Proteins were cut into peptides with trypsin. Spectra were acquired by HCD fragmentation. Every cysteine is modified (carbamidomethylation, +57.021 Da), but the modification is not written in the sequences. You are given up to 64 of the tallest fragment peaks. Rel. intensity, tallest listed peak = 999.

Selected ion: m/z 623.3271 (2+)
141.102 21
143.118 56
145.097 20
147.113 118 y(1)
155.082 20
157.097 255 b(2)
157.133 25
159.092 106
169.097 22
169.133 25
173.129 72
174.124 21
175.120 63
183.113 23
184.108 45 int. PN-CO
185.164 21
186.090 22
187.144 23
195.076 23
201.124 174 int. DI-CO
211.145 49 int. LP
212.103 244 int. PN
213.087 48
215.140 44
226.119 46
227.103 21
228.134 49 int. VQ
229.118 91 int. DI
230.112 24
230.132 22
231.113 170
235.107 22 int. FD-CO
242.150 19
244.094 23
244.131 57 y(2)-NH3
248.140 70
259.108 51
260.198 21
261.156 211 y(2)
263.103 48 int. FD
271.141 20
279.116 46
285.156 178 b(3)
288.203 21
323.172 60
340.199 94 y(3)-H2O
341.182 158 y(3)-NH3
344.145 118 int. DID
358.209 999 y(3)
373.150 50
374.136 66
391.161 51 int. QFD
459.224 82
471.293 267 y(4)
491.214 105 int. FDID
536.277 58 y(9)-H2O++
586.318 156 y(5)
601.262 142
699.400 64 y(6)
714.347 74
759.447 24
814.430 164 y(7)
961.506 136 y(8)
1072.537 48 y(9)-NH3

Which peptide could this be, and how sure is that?
GVQFDIDLPNK (0.99)

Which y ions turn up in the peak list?
y1, y2, y3, y4, y5, y6, y7 and y8.

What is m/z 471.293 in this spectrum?
That peak, m/z 471.293, is y(4): the last 4 residues (LPNK), charge 1+.

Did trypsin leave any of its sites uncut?
No missed cleavages.